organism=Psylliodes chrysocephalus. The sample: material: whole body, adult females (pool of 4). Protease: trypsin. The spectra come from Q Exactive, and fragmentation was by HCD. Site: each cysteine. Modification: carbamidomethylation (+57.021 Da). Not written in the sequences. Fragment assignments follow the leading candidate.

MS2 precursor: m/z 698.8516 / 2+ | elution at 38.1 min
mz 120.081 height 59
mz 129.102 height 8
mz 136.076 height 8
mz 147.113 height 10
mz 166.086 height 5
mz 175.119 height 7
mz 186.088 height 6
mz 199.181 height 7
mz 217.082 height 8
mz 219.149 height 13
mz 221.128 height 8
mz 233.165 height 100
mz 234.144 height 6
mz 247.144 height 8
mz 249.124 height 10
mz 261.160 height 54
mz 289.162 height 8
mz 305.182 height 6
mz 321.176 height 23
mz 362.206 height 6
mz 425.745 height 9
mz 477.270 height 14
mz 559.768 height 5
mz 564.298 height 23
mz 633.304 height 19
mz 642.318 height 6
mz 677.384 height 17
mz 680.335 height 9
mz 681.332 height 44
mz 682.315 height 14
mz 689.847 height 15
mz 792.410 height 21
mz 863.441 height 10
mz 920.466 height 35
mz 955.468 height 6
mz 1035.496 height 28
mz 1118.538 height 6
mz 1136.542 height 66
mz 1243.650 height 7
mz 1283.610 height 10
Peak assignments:
  120.081 Imm-F
  129.102 y1-18
  147.113 y1
  217.082 internal TN(+0.98)
  221.128 internal FT-28
  233.165 a2
  234.144 y2
  249.124 internal FT
  261.160 b2
  321.176 y3
  362.206 b3
  477.270 y5
  559.768 y12-18^2
  564.298 y6
  633.304 y13-18^2
  677.384 y7
  689.847 parent-18^2
  792.410 y8
  863.441 y9
  920.466 y10
  1035.496 y11
  1118.538 y12-18
  1136.542 y12
  1283.610 y13
Proposed peptide: IFTN(+0.98)GADLSGVSSK, 0.99
Mass error: +0.3 ppm; Share of listed intensity explained: 78%; Backbone bonds with an ion: 12 of 13; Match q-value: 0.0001; Source protein: Serpin domain-containing protein (PSYICH_LOCUS5996, A0A9P0CN97); Protein positions: 307-320; Measured neutral mass: 1395.689 Da